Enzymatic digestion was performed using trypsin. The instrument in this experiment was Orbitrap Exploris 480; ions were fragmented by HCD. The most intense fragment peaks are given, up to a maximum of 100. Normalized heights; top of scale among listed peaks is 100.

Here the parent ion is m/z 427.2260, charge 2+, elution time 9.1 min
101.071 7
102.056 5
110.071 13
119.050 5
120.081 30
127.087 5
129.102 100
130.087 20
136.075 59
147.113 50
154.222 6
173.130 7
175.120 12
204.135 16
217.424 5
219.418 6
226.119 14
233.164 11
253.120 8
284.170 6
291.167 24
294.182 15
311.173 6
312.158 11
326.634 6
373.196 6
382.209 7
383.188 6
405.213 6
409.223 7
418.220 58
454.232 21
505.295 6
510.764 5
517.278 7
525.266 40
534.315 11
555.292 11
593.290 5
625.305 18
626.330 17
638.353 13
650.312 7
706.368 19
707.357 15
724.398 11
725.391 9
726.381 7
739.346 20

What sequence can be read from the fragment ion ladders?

The precursor ion (m/z 427.2260, charge 2+) has a neutral mass of 852.437 Da.

y ions, from the C-terminus, starting at water plus a proton (19.018):
y1 147.113: +128.095 = K
y2 204.135: +57.022 = G
y3 291.167: +87.032 = S
y4 454.232: +163.065 = Y
y5 525.266: +71.034 = A
y6 638.353: +113.087 = L/I
y7 725.391: +87.038 = S
Last y -> MH+ (whole peptide): 128.05 = Q

Record: peptide QSIAYSGK, matched; mass 852.434 Da, calculated. Telling L from I takes more than these masses.

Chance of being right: 0.99
Fragment ions: y1 (147.113) | y2 (204.135) | y3 (291.167) | y4 (454.232) | y5 (525.266) | y6 (638.353) | y7 (725.391) | b6 (650.312) | y1-H2O (129.102) | y1-NH3 (130.087) | b3-H2O (311.173) | b3-NH3 (312.158) | b4-H2O (382.209) | a1 (101.071) | precursor-H2O++ (418.220) | imm. Y (136.075)